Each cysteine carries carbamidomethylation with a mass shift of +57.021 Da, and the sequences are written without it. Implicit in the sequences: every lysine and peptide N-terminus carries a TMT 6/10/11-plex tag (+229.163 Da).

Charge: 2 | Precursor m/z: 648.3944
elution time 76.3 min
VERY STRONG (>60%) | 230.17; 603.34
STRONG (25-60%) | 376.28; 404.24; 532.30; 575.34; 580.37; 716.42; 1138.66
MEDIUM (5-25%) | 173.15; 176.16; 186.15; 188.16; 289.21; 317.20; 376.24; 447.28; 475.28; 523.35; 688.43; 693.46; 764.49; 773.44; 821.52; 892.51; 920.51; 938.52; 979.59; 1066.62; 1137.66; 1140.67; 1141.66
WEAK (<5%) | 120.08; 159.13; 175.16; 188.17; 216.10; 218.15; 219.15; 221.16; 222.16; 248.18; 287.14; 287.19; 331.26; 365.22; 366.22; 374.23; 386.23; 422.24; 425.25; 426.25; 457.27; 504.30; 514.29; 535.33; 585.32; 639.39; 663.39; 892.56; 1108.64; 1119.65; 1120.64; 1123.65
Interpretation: SSAGALGFK
ID confidence: 99%
PTMs: only the fixed ones
Precursor mass error: +7.1 ppm
Bond coverage: 8 of 8
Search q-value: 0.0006
Observed mass: 1294.774 Da
Residues the ladder does not order: none
Ion assignments:
| m/z | ion |
|---|---|
| 120.08 | immonium F |
| 216.10 | internal SAG |
| 230.17 | tag ion |
| 287.14 | internal SAGA |
| 289.21 | a1 |
| 317.20 | b1 |
| 376.24 | a2 |
| 376.28 | y1 |
| 386.23 | b2-H2O |
| 404.24 | b2 |
| 447.28 | a3 |
| 457.27 | b3-H2O |
| 475.28 | b3 |
| 504.30 | a4 |
| 514.29 | b4-H2O |
| 523.35 | y2 |
| 532.30 | b4 |
| 575.34 | a5 |
| 580.37 | y3 |
| 585.32 | b5-H2O |
| 603.34 | b5 |
| 639.39 | precursor-H2O^2+ |
| 688.43 | a6 |
| 693.46 | y4 |
| 716.42 | b6 |
| 764.49 | y5 |
| 773.44 | b7 |
| 821.52 | y6 |
| 892.51 | a8 |
| 892.56 | y7 |
| 920.51 | b8 |
| 979.59 | y8 |

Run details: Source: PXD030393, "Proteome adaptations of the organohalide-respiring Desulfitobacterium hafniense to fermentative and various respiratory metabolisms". Sample organism: Desulfitobacterium hafniense DCB-2. Sample details: strain: DCB-2; material: cells; extract: OFF-Gel peptide fraction; fraction: 12. The peptides result from digestion with trypsin. Mass spectrometer: Orbitrap Fusion Lumos. Fragmentation method: HCD.